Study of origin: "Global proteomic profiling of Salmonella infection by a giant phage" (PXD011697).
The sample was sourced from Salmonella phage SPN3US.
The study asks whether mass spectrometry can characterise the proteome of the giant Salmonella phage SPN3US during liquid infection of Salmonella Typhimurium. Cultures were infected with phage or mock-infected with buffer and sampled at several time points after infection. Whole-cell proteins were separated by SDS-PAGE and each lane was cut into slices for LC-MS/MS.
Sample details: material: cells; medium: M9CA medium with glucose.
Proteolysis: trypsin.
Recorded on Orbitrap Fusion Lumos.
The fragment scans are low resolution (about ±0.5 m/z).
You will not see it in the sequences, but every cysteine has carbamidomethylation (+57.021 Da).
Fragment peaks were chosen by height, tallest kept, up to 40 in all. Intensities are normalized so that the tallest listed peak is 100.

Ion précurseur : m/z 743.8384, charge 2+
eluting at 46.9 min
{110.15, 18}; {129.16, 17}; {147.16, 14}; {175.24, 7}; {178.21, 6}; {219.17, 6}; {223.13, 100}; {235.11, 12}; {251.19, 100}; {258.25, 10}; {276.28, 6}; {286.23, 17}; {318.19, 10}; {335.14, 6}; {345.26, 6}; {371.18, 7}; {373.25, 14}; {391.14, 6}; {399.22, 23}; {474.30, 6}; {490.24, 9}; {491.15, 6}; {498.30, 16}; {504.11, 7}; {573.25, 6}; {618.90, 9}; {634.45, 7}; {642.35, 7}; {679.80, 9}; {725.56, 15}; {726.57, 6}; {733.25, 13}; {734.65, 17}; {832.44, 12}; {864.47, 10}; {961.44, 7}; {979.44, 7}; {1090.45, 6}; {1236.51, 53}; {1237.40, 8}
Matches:
#1 HLPCDTCVVEEK | near certain
Formula: C61H99N17O22S2
Cleavages seen: 6 of 11
Neutral mass: 1485.662 Da
Order taken from the database: H1-L2, P3-C4, T6-V8, V9-E10
Peak labels:
y1-H2O: 129.16
y1: 147.16
a2: 223.13
b2: 251.19
y2-H2O: 258.25
y2: 276.28
y6-H2O^2+: 373.25
b4-H2O or y8^2+: 490.24
y4: 504.11
y10^2+: 618.90
prec-H2O^2+: 734.65
y7: 864.47
y8-H2O: 961.44
y8: 979.44
y10: 1236.51
y10 13C: 1237.40